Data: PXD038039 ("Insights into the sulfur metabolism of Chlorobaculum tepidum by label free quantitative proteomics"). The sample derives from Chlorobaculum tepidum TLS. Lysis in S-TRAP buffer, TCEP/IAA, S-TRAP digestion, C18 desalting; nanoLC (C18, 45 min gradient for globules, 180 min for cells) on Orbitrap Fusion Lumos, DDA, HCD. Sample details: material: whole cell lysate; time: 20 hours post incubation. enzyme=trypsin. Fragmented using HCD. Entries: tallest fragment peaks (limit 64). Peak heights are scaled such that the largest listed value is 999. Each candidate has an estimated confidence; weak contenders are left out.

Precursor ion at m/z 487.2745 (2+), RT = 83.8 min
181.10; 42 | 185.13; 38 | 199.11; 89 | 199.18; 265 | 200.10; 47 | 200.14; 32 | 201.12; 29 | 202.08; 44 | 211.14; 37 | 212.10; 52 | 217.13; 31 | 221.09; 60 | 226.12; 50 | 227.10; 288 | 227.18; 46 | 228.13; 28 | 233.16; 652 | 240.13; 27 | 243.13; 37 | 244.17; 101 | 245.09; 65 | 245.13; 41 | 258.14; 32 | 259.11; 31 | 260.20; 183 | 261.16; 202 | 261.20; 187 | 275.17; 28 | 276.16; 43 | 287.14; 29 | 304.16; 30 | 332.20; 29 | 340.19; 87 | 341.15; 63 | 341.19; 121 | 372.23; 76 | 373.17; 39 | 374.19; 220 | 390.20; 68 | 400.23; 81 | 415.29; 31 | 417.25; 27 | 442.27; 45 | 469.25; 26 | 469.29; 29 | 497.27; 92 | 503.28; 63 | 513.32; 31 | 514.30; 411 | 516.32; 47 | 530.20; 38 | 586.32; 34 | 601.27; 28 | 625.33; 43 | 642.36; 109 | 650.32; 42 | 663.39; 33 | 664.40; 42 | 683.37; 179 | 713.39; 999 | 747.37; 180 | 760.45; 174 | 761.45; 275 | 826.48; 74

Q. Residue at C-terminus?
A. The residue is arginine (R).

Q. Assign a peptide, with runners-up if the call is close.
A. FIAQPLER
Posterior probability: 99%

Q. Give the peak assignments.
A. {"internal IA": 185.13, "internal AQ": 200.10, "internal PL": 211.14, "internal QP": 226.12, "a2": 233.16, "internal LE": 243.13, "b2": 261.16, "y2-NH3": 287.14, "y2": 304.16, "b3": 332.20, "internal PLE": 340.19, "y4-NH3": 497.27, "y4": 514.30, "y5-NH3": 625.33, "y5": 642.36, "y6": 713.39, "y7": 826.48}

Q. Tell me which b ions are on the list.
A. b2 and b3.

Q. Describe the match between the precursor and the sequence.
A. With a calculated m/z of 487.2769, the error comes to -4.9 ppm.

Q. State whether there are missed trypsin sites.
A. Missed cleavages: none.

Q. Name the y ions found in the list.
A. y2, y4, y5, y6 and y7.